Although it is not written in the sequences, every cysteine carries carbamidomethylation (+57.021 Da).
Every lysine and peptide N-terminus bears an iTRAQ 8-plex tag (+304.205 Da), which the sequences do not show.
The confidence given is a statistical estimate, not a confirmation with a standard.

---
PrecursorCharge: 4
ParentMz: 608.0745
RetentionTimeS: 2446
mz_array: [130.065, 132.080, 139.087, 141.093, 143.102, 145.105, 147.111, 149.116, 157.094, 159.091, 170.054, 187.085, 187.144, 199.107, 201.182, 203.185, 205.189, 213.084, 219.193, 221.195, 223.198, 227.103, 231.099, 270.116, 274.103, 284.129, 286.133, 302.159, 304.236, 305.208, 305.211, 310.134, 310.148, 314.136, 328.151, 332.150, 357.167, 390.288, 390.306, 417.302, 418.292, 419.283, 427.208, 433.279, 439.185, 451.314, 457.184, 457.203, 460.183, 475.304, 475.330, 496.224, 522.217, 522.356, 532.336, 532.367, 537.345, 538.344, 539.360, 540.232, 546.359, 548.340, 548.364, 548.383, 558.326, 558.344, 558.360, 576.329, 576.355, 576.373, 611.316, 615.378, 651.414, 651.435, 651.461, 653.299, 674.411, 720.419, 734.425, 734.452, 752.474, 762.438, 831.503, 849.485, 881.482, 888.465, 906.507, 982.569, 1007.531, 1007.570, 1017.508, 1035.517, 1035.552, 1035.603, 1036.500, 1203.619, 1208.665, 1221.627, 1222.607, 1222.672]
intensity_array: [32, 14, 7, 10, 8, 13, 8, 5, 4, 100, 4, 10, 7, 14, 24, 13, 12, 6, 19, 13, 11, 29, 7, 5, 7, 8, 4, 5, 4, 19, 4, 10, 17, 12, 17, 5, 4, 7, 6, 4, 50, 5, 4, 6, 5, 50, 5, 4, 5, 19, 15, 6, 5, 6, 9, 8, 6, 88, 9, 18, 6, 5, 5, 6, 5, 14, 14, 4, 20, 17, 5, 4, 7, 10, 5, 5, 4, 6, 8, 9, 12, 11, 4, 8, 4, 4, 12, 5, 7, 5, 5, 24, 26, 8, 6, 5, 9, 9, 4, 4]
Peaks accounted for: 451.31 = y1; 538.34 = y2; 651.44 = y3; 752.47 = y4; 982.57 = y6; 1208.67 = y8; 418.29 = b1; 576.37 = b3; 762.44 = b4; 849.49 = b5; 906.51 = b6; 1035.55 = b7; 1221.63 = b8; 558.36 = b3-H2O; 1203.62 = b8-H2O; 390.31 = a1; 548.36 = a3; 734.45 = a4; 274.10 = internal SGE; 328.15 = internal PET; 460.18 = internal WSGE; 159.09 = immonium W; 305.21 = whole tag
Candidates:
  LGTWSGEWPETETISK	0.99
Modifications: only the fixed ones
Formula: C96[13C]14H169N25[15N]2O34
Monoisotopic mass: 2428.2736 Da
Matched intensity: 41%
Backbone bonds with an ion: 12 of 15
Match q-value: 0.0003
Neutral mass: 2428.269 Da
Residues the ladder does not order: G2-T3, P9-E10, T11-E12

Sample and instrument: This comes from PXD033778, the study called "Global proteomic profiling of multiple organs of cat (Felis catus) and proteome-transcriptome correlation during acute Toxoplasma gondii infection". The sample derives from Felis catus. Sample details: time: 7 days post-infection. Enzyme: trypsin. The measurements were made on TripleTOF 5600.